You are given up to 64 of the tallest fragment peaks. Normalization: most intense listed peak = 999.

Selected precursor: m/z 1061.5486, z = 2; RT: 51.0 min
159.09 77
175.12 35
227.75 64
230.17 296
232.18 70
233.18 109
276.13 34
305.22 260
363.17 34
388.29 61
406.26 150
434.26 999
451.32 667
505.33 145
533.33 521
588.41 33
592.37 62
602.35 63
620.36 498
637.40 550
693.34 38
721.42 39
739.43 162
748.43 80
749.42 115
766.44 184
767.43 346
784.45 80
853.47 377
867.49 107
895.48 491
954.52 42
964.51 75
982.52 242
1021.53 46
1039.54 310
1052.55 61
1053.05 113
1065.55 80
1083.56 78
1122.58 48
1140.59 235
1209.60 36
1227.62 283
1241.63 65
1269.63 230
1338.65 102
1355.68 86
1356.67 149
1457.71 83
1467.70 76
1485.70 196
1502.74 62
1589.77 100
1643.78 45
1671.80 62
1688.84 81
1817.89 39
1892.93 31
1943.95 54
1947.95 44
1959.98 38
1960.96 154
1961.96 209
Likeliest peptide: (+304.21)-EVSFQSTGESEWK(+304.21), probability 0.99
Modified residues: a TMTpro tag on the N-terminus and a TMTpro tag on K13 | Elemental formula: C82[13C]14H146N18[15N]4O31 | Precursor error: -2.3 ppm | Intensity explained: 85% | Bond coverage: 12 of 12 | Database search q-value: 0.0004 | Source protein: Complement component 1 Q subcomponent-binding protein, mitochondrial (C1QBP, Q07021) | Species: Homo sapiens | Precursor neutral mass: 2121.083 Da
Matched peaks: immonium W = 159.09; int(FQ) = 276.13; cleaved tag = 305.22; int(SFQ) = 363.17; a(1) = 406.26; b(1) = 434.26; y(1) = 451.32; a(2) = 505.33; b(2) = 533.33; a(3) = 592.37; b(3)-H2O = 602.35; b(3) = 620.36; y(2) = 637.40; a(4) = 739.43; y(3)-H2O = 748.43; b(4)-H2O = 749.42; y(3) = 766.44; b(4) = 767.43; y(4) = 853.47; a(5) = 867.49; b(5) = 895.48; a(6) = 954.52; b(6)-H2O = 964.51; b(6) = 982.52; y(6)-H2O = 1021.53; y(6) = 1039.54; p-H2O(2+) = 1052.55; p-H2O(2+) iso1 = 1053.05; b(7)-H2O = 1065.55; b(7) = 1083.56; b(8)-H2O = 1122.58; b(8) = 1140.59; y(8)-H2O = 1209.60; y(8) = 1227.62; a(9) = 1241.63; b(9) = 1269.63; b(10)-H2O = 1338.65; y(9) = 1355.68; b(10) = 1356.67; a(11) = 1457.71; b(11)-H2O = 1467.70; b(11) = 1485.70; y(10) = 1502.74; y(11) = 1589.77; y(12) = 1688.84

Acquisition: Species of origin: Homo sapiens. Sample conditions: material: cells. For digestion, trypsin was used. Ion dissociation was performed by HCD.